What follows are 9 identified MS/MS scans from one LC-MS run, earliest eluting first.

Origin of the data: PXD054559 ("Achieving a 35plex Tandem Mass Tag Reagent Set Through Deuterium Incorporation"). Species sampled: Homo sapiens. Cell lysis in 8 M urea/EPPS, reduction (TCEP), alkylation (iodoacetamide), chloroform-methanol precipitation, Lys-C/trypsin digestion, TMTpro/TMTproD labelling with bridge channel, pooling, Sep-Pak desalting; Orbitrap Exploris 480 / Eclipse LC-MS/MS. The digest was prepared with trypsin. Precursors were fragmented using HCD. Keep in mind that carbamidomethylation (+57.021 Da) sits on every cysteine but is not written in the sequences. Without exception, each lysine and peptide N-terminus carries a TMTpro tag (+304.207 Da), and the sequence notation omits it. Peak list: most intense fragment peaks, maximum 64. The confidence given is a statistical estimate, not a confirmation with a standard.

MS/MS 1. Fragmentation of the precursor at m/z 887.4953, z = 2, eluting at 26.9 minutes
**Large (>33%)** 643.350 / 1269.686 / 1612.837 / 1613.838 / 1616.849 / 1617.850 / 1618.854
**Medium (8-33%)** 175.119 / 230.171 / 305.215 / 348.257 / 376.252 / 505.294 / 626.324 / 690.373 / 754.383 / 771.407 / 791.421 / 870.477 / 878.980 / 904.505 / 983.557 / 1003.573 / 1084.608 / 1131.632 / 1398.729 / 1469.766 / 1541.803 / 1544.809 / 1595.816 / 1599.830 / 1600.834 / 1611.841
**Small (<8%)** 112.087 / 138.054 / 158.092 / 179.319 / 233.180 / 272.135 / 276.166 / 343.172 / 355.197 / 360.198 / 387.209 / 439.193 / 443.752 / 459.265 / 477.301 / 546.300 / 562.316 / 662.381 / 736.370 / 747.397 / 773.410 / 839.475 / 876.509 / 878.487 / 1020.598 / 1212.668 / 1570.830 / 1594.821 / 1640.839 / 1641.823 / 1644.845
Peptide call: AEGQTLVQPSVANR
Conf.: firm
Formula: C69[13C]7H129N21[15N]2O25; Taxon: Homo sapiens
Peaks accounted for: 112.09 (R-NH3 immonium); 158.09 (y1-NH3); 175.12 (y1); 272.14 (y2-NH3); 305.22 (tag ion); 343.17 (y3-NH3); 348.26 (a1); 355.20 (int PSVA); 360.20 (y3); 376.25 (b1); 459.27 (y4); 477.30 (a2); 505.29 (b2); 546.30 (y5); 562.32 (b3); 626.32 (y6-NH3); 643.35 (y6); 662.38 (a4); 690.37 (b4); 754.38 (y7-NH3); 771.41 (y7); 773.41 (b5-H2O); 791.42 (b5); 870.48 (y8); 876.51 (a6); 878.49 (p-H2O(2+)); 878.98 (p-NH3(2+)); 904.51 (b6); 983.56 (y9); 1003.57 (b7); 1084.61 (y10); 1131.63 (b8); 1212.67 (y11); 1269.69 (y12); 1398.73 (y13)

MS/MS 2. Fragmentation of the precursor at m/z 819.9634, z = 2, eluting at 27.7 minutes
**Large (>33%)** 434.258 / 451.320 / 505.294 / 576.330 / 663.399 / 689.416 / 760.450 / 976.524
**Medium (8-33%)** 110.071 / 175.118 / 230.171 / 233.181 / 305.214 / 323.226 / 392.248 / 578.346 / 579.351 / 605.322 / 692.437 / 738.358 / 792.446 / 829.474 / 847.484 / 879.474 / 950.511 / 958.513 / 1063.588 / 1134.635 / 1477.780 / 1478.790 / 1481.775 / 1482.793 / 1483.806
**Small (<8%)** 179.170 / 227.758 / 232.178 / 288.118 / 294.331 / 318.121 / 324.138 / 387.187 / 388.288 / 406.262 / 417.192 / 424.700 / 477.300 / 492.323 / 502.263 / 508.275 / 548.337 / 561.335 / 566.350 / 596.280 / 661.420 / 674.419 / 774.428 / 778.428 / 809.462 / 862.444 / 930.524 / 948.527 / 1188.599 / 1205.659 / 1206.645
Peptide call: EAALASEPDK
Conf.: firm
Formula: C59[13C]14H121N13[15N]4O24; Taxon: Homo sapiens
Peaks accounted for: 288.12 (int ASE); 305.21 (tag ion); 406.26 (a1); 434.26 (b1); 451.32 (y1); 477.30 (a2); 505.29 (b2); 548.34 (a3); 566.35 (y2); 576.33 (b3); 661.42 (a4); 663.40 (y3); 689.42 (b4); 760.45 (b5); 774.43 (y4-H2O); 792.45 (y4); 829.47 (b6-H2O); 847.48 (b6); 862.44 (y5-NH3); 879.47 (y5); 948.53 (a7); 950.51 (y6); 958.51 (b7-H2O); 976.52 (b7); 1063.59 (y7); 1134.64 (y8); 1188.60 (b9); 1205.66 (y9)

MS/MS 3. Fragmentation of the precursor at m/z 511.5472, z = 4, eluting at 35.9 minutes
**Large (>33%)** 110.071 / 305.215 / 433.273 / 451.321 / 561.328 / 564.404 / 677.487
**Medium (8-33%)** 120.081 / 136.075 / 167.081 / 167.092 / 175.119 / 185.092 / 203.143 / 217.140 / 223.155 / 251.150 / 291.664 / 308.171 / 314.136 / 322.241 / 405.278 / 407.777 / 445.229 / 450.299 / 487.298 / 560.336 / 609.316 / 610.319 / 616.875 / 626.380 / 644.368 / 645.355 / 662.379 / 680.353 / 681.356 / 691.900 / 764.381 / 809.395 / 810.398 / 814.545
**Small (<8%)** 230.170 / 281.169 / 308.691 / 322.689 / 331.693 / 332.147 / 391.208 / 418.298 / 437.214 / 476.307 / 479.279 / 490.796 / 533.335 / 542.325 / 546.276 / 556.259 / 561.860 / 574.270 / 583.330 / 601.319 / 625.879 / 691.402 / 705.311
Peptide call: QQTMELGHHILK
Conf.: firm
Formula: C78[13C]14H153N21[15N]4O24S; Taxon: Homo sapiens
Peaks accounted for: 110.07 (H immonium); 223.16 (int HI-CO); 251.15 (int HI); 305.22 (tag ion); 308.17 (int LGH); 332.15 (int GHH); 405.28 (a1); 407.78 (y4(2+)); 433.27 (b1); 437.21 (int ELGH); 445.23 (int LGHH); 451.32 (y1); 476.31 (y5(2+)); 533.34 (a2); 561.33 (b2); 564.40 (y2); 616.88 (y8-H2O(2+)); 625.88 (y8(2+)); 626.38 (y8(2+) isotope); 644.37 (b3-H2O); 645.36 (b3-NH3); 662.38 (b3); 677.49 (y3); 691.40 (y9(2+)); 691.90 (y9(2+) isotope); 814.55 (y4)

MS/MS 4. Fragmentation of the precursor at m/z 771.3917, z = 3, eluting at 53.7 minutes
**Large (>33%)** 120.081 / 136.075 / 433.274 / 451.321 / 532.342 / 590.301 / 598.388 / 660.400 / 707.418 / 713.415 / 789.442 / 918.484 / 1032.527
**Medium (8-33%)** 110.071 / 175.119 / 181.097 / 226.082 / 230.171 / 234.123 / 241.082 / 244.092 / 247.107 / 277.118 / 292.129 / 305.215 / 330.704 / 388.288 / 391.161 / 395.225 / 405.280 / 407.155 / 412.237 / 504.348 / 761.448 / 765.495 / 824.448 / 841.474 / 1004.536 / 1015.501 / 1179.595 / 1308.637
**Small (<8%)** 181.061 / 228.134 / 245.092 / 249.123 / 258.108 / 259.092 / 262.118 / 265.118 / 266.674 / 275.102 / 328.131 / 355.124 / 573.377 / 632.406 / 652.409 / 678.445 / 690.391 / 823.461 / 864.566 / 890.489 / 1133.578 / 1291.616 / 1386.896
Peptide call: QVQEENFEYQDFK
Conf.: firm
Formula: C92[13C]14H156N20[15N]4O33; Taxon: Homo sapiens
Peaks accounted for: 120.08 (F immonium); 136.08 (Y immonium); 226.08 (int EN-H2O); 228.13 (int VQ); 234.12 (int NF-CO); 241.08 (int EE-H2O); 244.09 (int EN); 249.12 (int FE-CO); 258.11 (int QE); 259.09 (int EE); 262.12 (int NF); 277.12 (int FE); 292.13 (int YQ); 305.22 (tag ion); 391.16 (int ENF); 405.28 (a1); 407.16 (int YQD); 412.24 (y4-H2O(2+)); 433.27 (b1); 451.32 (y1); 504.35 (a2); 532.34 (b2); 598.39 (y2); 632.41 (a3); 660.40 (b3); 713.42 (y3); 761.45 (a4); 789.44 (b4); 823.46 (y4-H2O); 824.45 (y4-NH3); 841.47 (y4); 890.49 (a5); 918.48 (b5); 1004.54 (y5); 1015.50 (b6-NH3); 1032.53 (b6); 1133.58 (y6); 1179.60 (b7); 1291.62 (b8-NH3); 1308.64 (b8)

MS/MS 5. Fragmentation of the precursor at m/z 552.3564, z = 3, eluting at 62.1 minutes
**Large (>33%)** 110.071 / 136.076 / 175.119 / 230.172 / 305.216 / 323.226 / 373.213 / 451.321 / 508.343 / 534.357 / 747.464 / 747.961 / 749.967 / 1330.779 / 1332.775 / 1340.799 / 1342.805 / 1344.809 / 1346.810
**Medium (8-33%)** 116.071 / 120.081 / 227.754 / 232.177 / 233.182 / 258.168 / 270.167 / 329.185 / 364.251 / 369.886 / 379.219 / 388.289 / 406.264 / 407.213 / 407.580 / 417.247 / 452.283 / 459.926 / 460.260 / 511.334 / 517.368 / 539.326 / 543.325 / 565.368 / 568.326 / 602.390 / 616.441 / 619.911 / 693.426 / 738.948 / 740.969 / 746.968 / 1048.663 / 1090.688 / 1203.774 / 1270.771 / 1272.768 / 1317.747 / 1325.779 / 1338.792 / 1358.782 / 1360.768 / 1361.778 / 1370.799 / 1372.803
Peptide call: FIQLKLER
Conf.: good
Formula: C65[13C]14H133N15[15N]4O18; Taxon: Homo sapiens
Peaks accounted for: 120.08 (F immonium); 175.12 (y1); 305.22 (tag ion); 417.25 (y3); 452.28 (b1); 565.37 (b2); 602.39 (y7(2+)); 619.91 (b5(2+)); 693.43 (b3); 740.97 (b7(2+)); 1090.69 (y6); 1203.77 (y7)

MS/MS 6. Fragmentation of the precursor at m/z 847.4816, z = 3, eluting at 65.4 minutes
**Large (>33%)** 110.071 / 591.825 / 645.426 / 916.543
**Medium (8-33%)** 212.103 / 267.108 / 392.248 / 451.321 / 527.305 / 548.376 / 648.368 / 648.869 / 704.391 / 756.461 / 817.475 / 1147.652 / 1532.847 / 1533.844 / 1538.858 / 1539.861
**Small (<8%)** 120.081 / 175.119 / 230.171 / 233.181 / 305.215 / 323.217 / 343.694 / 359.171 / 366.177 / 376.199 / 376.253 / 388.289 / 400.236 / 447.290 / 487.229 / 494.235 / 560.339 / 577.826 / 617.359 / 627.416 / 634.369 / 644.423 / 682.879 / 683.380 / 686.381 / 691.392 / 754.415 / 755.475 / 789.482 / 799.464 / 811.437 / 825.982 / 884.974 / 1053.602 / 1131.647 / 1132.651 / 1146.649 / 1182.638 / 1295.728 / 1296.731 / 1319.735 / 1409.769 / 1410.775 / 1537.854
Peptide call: SPAGSIVHELNPNFQPPK
Conf.: good
Formula: C103[13C]14H184N26[15N]4O32; Taxon: Homo sapiens
Peaks accounted for: 110.07 (H immonium); 120.08 (F immonium); 212.10 (int NP); 267.11 (int HE); 305.22 (tag ion); 323.22 (y3(2+)); 359.17 (int PNF); 366.18 (int VHE); 392.25 (b1); 451.32 (y1); 487.23 (int PNFQ); 494.24 (int HELN); 527.31 (b8(2+)); 548.38 (y2); 560.34 (b3); 591.83 (b9(2+)); 617.36 (b4); 627.42 (y3-H2O); 645.43 (y3); 648.37 (b10(2+)); 648.87 (b10(2+) isotope); 686.38 (b5-H2O); 704.39 (b5); 755.48 (y4-H2O); 756.46 (y4-NH3); 789.48 (a6); 799.46 (b6-H2O); 817.48 (b6); 916.54 (b7); 1053.60 (b8); 1131.65 (y7); 1132.65 (y7 isotope); 1182.64 (b9); 1295.73 (b10); 1296.73 (b10 isotope); 1409.77 (b11); 1410.78 (b11 isotope)

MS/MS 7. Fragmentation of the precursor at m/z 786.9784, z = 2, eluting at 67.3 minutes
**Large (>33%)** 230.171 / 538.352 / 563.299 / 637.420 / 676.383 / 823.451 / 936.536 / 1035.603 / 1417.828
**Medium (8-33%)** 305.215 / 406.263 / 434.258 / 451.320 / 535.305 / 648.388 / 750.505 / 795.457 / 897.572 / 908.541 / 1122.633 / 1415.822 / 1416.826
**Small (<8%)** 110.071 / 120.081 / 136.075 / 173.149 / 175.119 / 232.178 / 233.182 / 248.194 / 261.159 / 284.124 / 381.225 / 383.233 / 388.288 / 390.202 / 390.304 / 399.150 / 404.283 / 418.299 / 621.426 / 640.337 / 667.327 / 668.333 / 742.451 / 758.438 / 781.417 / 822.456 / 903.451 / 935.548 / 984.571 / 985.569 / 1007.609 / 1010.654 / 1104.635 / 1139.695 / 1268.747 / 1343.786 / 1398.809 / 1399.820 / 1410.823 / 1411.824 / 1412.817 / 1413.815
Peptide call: EELFIVSK
Conf.: firm
Formula: C61[13C]14H123N11[15N]4O20; Taxon: Homo sapiens
Peaks accounted for: 120.08 (F immonium); 261.16 (int LF); 305.22 (tag ion); 390.20 (int ELF); 406.26 (a1); 434.26 (b1); 451.32 (y1); 535.31 (a2); 538.35 (y2); 563.30 (b2); 637.42 (y3); 648.39 (a3); 676.38 (b3); 750.51 (y4); 795.46 (a4); 823.45 (b4); 897.57 (y5); 908.54 (a5); 936.54 (b5); 1007.61 (a6); 1010.65 (y6); 1035.60 (b6); 1104.64 (b7-H2O); 1122.63 (b7); 1139.70 (y7)

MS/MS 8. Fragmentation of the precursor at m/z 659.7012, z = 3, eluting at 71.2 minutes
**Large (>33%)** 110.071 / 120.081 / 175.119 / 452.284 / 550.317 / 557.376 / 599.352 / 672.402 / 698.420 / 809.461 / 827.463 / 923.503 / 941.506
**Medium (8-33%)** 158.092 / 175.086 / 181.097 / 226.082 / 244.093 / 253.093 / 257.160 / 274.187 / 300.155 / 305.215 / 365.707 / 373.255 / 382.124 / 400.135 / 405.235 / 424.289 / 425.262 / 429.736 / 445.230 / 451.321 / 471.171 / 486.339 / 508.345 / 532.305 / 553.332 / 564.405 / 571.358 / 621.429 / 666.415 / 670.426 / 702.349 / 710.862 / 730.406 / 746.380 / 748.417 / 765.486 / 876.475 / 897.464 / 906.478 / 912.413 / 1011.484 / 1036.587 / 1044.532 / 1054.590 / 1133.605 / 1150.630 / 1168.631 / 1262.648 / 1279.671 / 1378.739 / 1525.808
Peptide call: FFVENLNHDAIVVR
Conf.: firm
Formula: C85[13C]7H142N22[15N]2O24; Taxon: Homo sapiens
Peaks accounted for: 110.07 (H immonium); 120.08 (F immonium); 158.09 (y1-NH3); 175.12 (y1); 226.08 (int EN-H2O); 244.09 (int EN); 253.09 (int HD); 257.16 (y2-NH3); 274.19 (y2); 300.16 (int DAI); 305.22 (tag ion); 373.26 (y3); 405.24 (y7(2+)); 424.29 (a1); 452.28 (b1); 486.34 (y4); 557.38 (y5); 571.36 (a2); 599.35 (b2); 670.43 (a3); 672.40 (y6); 698.42 (b3); 702.35 (b9-NH3(2+)); 710.86 (b9(2+)); 746.38 (b10(2+)); 809.46 (y7); 827.46 (b4); 906.48 (y8-NH3); 923.50 (y8); 941.51 (b5); 1036.59 (y9); 1054.59 (b6); 1133.61 (y10-NH3); 1150.63 (y10); 1168.63 (b7); 1262.65 (y11-NH3); 1279.67 (y11); 1378.74 (y12); 1525.81 (y13)

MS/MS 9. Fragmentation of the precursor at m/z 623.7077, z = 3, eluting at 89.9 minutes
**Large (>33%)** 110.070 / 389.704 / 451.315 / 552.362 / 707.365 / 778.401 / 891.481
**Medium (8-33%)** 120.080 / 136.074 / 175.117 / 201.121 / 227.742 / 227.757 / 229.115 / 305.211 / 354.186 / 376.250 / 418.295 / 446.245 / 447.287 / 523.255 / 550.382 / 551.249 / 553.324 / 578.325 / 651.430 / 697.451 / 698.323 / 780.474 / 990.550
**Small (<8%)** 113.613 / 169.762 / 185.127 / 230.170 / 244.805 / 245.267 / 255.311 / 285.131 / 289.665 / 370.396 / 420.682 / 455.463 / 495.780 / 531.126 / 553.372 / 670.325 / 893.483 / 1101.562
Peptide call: AAMEALVVEVTK
Conf.: firm
Formula: C71[13C]14H147N15[15N]4O24S; Taxon: Homo sapiens
Peaks accounted for: 185.13 (int AL); 201.12 (int VT); 229.12 (int VE); 305.21 (tag ion); 376.25 (b1); 447.29 (b2); 451.32 (y1); 552.36 (y2); 578.33 (b3); 651.43 (y3); 707.37 (b4); 778.40 (b5); 780.47 (y4); 891.48 (b6); 990.55 (b7)